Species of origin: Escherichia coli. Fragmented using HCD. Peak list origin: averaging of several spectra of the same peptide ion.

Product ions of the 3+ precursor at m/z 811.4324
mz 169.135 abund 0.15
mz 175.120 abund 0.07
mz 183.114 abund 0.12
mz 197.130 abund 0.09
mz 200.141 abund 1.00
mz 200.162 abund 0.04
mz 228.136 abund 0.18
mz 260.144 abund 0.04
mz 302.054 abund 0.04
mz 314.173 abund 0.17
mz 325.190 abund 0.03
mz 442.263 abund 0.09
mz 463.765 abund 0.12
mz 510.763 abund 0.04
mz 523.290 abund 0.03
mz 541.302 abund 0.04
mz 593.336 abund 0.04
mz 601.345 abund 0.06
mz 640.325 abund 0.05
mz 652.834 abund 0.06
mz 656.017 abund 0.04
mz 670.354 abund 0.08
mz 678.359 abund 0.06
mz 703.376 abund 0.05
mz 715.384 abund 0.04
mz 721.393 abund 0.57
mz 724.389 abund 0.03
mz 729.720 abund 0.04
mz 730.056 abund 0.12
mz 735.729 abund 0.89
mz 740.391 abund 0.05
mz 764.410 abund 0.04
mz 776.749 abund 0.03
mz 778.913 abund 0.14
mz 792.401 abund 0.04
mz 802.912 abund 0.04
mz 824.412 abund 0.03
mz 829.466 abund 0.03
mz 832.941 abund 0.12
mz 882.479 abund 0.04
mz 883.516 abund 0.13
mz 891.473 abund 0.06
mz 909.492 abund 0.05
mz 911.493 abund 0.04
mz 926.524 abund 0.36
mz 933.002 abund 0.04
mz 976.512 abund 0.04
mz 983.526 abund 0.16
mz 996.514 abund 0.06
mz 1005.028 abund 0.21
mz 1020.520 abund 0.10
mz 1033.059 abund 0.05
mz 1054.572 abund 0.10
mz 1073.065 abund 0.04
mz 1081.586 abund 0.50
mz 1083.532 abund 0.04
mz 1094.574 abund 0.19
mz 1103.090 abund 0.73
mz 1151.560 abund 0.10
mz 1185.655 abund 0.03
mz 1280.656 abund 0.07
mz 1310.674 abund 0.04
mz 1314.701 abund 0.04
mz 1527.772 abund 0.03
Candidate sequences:
1. NIPVGSTVHNVEMKPGK(+43.01)GGQLAR (confidence 0.98)
Protein's organism: Escherichia coli
Order taken from the database: N1-I2, N10-V11, M13-K14, G16-K17, G18-A22
Peak annotations: 169.135 -> int(PV-CO) | 175.120 -> y1 | 197.130 -> int(PV) | 200.141 -> a2 | 228.136 -> b2 | 260.144 -> int(MK) | 325.190 -> b3 | 463.765 -> y9(2+) | 541.302 -> int(PVGSTV) | 593.336 -> y11(2+) | 601.345 -> y6 | 703.376 -> y20(3+) | 735.729 -> y21(3+) | 764.410 -> y14(2+) | 829.466 -> y8 | 832.941 -> y15(2+) | 882.479 -> y16(2+) | 909.492 -> y9-NH3 | 926.524 -> y9 | 933.002 -> y17(2+) | 976.512 -> y18(2+) | 996.514 -> y19-NH3(2+) | 1005.028 -> y19(2+) | 1054.572 -> y20(2+) | 1094.574 -> y21-NH3(2+) | 1103.090 -> y21(2+) | 1185.655 -> y11 | 1314.701 -> y12